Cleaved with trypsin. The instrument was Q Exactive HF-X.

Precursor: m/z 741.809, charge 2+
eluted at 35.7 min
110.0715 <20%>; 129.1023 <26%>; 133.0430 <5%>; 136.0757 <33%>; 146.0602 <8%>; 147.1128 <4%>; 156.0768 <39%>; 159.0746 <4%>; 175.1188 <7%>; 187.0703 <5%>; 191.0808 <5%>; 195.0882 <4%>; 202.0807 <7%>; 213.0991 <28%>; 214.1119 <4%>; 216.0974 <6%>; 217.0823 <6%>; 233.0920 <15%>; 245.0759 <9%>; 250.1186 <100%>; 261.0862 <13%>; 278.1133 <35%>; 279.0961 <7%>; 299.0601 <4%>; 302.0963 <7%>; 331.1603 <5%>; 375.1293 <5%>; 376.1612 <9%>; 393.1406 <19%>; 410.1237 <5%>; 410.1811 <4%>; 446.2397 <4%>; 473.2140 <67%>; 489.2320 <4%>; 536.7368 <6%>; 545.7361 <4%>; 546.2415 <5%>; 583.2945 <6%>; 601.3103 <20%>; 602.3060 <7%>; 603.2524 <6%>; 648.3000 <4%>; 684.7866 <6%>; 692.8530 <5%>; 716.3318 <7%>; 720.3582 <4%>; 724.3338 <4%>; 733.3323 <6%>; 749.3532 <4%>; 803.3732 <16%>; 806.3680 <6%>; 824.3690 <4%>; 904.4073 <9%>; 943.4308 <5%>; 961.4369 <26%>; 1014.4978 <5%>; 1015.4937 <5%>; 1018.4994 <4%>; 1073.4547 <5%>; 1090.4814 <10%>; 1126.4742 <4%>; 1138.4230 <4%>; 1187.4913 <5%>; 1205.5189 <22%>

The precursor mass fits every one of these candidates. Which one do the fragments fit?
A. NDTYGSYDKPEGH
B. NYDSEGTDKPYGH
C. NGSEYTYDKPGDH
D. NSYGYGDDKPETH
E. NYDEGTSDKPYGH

E (NYDEGTSDKPYGH). b and y ions matched: 3 for A, 13 for B, 2 for C, 3 for D and 16 for E.

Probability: 99%
Ion assignments:
156.0768	y1
213.0991	y2
376.1612	y3
473.2140	y4
601.3103	y5
716.3318	y6
803.3732	y7
904.4073	y8
961.4369	y9
1090.4814	y10
545.7361	y10^2
1205.5189	y11
603.2524	y11^2
684.7866	y12^2
278.1133	b2
393.1406	b3
195.0882	y2-H2O
943.4308	y9-H2O
1073.4547	y10-NH3
536.7368	y10-H2O^2
1187.4913	y11-H2O
261.0862	b2-NH3
375.1293	b3-H2O
250.1186	a2
159.0746	int(GT)
187.0703	int(EG)
217.0823	int(DE-CO)
245.0759	int(DE)
279.0961	int(YD)
302.0963	int(DEG)
331.1603	int(SDK)
446.2397	int(KPYG)
110.0715	Imm-H
136.0757	Imm-Y
546.2415	y10^2+i